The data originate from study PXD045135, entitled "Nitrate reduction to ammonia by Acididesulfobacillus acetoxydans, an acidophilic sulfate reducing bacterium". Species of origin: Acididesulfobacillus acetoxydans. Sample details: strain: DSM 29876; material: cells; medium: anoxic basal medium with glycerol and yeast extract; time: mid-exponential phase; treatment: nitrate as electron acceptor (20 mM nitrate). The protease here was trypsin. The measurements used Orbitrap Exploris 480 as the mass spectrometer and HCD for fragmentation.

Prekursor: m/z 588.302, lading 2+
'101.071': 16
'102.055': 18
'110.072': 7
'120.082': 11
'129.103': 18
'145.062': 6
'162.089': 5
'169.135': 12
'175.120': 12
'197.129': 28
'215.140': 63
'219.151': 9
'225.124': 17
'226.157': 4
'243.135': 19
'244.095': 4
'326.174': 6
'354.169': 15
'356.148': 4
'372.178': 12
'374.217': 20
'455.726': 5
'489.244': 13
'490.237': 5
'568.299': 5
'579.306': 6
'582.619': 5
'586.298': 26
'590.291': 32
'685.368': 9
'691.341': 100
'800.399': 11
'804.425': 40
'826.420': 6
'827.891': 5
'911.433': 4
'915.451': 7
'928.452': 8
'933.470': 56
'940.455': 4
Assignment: EIEITTDAQR
Certainty: confident, 99%
PTMs: none | Molecular formula: C48H82N14O20 | Calculated mass: 1174.5830 Da | Backbone bonds with an ion: 7 of 9 | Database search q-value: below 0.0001 | Species: Acididesulfobacillus acetoxydans | Observed mass: 1174.589 Da | Residues the ladder does not order: E1-I2, A8-Q9
Fragment annotation: 175.120: y1, 374.217: y3, 489.244: y4, 590.291: y5, 691.341: y6, 804.425: y7, 933.470: y8, 243.135: b2, 372.178: b3, 915.451: y8-H2O, 225.124: b2-H2O, 354.169: b3-H2O, 568.299: b5-H2O, 102.055: a1, 215.140: a2, 101.071: immonium Q